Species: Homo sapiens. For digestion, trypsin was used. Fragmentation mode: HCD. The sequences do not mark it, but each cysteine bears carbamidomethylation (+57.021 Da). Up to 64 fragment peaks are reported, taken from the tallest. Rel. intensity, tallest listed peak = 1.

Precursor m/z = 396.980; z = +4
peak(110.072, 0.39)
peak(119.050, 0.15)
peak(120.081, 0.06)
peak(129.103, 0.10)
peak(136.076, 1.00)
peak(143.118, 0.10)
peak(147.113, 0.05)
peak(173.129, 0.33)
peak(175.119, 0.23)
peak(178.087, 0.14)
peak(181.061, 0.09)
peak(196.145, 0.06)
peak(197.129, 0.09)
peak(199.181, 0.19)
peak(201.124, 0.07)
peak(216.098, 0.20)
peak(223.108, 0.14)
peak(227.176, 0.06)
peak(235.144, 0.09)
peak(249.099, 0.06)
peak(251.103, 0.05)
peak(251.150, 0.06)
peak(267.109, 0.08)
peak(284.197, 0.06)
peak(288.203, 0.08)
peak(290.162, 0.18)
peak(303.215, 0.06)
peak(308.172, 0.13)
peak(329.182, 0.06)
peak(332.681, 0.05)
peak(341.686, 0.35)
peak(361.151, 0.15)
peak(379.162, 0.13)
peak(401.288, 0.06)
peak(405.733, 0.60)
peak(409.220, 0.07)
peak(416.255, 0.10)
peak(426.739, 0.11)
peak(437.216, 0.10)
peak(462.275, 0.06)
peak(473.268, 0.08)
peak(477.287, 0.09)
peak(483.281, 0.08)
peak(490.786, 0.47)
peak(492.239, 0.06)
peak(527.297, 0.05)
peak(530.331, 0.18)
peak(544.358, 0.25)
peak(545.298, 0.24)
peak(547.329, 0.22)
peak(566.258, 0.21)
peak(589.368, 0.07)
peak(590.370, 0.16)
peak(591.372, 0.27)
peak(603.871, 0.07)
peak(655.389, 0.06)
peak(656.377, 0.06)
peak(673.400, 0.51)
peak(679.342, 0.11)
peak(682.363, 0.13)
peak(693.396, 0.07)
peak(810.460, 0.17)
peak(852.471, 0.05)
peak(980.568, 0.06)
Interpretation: YSQLLGLHEQLRK [0.90]
Modifications: none; Chemical formula: C71H117N21O20; Monoisotopic mass: 1583.8784 Da; Precursor neutral mass: 1583.891 Da
Peak labels:
- 136.076: imm Y
- 405.733: y6²⁺
- 673.400: y5
- 490.786: y8²⁺
- 110.072: imm H
- 544.358: y4
- 547.329: y9²⁺
- 216.098: internal SQ
- 199.181: internal LL-CO
- 810.460: y6
- 361.151: b3-H2O
- 223.108: a2
- 379.162: b3
- 308.172: internal GLH
- 437.216: internal GLHE
- 129.103: y1-H2O
- 267.109: internal HE
- 603.871: y10²⁺
- 284.197: internal LLG
- 655.389: y5-H2O
- 462.275: y7²⁺
- 656.377: y5-NH3
- 980.568: y8
- 249.099: internal HE-H2O
- 329.182: internal SQL
- 303.215: y2
- 227.176: internal LL
- 251.150: internal LH
- 251.103: b2
- 527.297: internal EQLR
- 147.113: y1